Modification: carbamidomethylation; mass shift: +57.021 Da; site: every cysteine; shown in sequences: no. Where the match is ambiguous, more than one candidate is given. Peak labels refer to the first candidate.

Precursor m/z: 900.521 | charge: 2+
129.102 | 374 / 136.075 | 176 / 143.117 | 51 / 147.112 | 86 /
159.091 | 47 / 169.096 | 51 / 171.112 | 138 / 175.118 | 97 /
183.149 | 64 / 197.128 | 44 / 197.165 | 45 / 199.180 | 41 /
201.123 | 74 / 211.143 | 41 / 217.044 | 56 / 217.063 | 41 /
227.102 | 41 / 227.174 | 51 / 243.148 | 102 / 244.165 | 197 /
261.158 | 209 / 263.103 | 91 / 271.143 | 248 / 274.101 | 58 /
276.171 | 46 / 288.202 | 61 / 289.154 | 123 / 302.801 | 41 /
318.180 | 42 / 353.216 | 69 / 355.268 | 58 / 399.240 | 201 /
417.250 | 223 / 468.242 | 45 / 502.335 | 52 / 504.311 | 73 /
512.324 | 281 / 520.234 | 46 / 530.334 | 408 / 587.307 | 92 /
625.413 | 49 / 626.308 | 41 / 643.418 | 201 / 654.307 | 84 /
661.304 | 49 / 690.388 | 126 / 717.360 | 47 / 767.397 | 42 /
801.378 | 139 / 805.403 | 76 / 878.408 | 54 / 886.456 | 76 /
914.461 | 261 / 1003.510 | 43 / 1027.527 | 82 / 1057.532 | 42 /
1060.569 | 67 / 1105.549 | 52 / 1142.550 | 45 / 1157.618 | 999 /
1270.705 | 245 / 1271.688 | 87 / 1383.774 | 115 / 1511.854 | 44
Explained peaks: 147.112: y1 +K | 244.165: y2 +P | 504.311: y4 +FL | 690.388: y6 +GE | 805.403: y7 +D | 1060.569: y10 +GVV | 1157.618: y11 +P | 1270.705: y12 +I | 1383.774: y13 +I | 1511.854: y14 +K | 289.154: b2 +[+42.0106]-VF | 417.250: b3 +K | 530.334: b4 +I | 643.418: b5 +I | 129.102: y1-H2O | 886.456: y8-H2O | 271.143: b2-H2O | 399.240: b3-H2O | 512.324: b4-H2O | 625.413: b5-H2O | 261.158: a2 | 502.335: a4 | 183.149: internal IP-CO | 199.180: internal II-CO | 211.143: internal IP | 227.174: internal II | 276.171: internal FK | 353.216: internal PGVV | 355.268: internal KII | 468.242: internal PGVVD
Rank 1: [+42.0106]-VFKIIPGVVDGEFLPK (prob. 0.80)
Measured neutral mass: 1799.027 Da

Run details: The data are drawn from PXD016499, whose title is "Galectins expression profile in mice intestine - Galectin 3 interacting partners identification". The material is from Mus musculus. Jejunum enterocyte lysates (Triton X-100/NP40); lactose-agarose pull-down with on-bead trypsin/LysC digestion, or Gal3-His Ni-NTA pull-down, SDS-PAGE band, in-gel digestion, StageTip desalting; nanoLC-MS/MS on Q Exactive HF-X or Orbitrap Fusion. The enzyme used for digestion was trypsin. Spectra were acquired by HCD fragmentation.